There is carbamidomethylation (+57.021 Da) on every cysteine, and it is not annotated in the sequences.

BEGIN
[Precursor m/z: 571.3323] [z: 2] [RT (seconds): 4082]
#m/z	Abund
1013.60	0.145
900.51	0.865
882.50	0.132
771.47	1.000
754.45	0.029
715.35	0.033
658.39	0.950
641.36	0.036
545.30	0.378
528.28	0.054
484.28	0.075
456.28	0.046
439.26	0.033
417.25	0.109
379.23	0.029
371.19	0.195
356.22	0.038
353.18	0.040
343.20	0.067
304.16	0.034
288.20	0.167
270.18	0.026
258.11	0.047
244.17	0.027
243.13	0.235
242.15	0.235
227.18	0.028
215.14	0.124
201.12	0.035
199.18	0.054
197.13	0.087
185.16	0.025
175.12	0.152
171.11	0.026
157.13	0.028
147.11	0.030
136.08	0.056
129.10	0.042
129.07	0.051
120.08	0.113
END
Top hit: GALEILQEIR
Certainty: 99%
PTMs: none
Molecular formula: C50H88N14O16
Monoisotopic mass: 1140.6503 Da
Mass error: -0.2 ppm
Explained intensity: 89%
Backbone bonds with an ion: 8 of 9
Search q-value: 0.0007
Termini: one end was not made by the enzyme
Stretches of unproven order: G1-A2
Peak assignments:
b(2)+ 129.07
y(1)+ 175.12
internal IL-CO 199.18
internal LE-CO 215.14
internal IL 227.18
b(3)+ 242.15
internal LE 243.13
internal QE 258.11
y(2)+ 288.20
a(4)+ 343.20
b(4)-H2O+ 353.18
internal LEI 356.22
b(4)+ 371.19
y(3)+ 417.25
a(5)+ 456.28
b(5)+ 484.28
y(4)-NH3+ 528.28
y(4)+ 545.30
y(5)-NH3+ 641.36
y(5)+ 658.39
y(6)-NH3+ 754.45
y(6)+ 771.47
y(7)-H2O+ 882.50
y(7)+ 900.51
y(8)+ 1013.60

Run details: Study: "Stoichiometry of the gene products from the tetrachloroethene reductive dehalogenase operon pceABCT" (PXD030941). Digest: trypsin. Spectra from Orbitrap Exploris 480.